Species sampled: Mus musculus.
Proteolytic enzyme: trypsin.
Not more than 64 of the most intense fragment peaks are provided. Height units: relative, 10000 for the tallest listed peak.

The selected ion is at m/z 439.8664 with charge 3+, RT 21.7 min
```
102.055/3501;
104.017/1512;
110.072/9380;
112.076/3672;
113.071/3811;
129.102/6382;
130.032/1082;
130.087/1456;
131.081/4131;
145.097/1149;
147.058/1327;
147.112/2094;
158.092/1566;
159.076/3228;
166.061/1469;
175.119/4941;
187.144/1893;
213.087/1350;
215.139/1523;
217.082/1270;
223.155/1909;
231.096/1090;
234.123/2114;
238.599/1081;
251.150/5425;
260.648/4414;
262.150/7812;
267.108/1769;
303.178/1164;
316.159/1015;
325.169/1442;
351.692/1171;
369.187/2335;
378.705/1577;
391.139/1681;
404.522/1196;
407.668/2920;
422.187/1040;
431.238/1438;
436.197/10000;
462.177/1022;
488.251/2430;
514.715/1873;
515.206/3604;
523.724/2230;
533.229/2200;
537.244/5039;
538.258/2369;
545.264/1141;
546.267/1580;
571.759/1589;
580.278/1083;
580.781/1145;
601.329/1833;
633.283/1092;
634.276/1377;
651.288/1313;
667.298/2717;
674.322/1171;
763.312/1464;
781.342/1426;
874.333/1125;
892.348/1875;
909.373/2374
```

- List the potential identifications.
  GTLHEENTC(pam)SR
Conf.: highly likely, 90%

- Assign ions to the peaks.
  Imm-E at 102.055, Imm-H at 110.072, a2 at 131.081, y1-NH3 at 158.092, b2 at 159.076, y1 at 175.119, TL-CO internal at 187.144, TL internal at 215.139, LH-CO internal at 223.155, LH internal at 251.150, y2 at 262.150, HE internal at 267.108, y3 at 436.197, y8-H2O^2+ at 514.715, y8-NH3^2+ at 515.206, y8^2+ at 523.724, y4 at 537.244, b5 at 538.258, y5-H2O at 633.283, y5 at 651.288, b6 at 667.298, y6-NH3 at 763.312, b7 at 781.342, y7-NH3 at 892.348, y7 at 909.373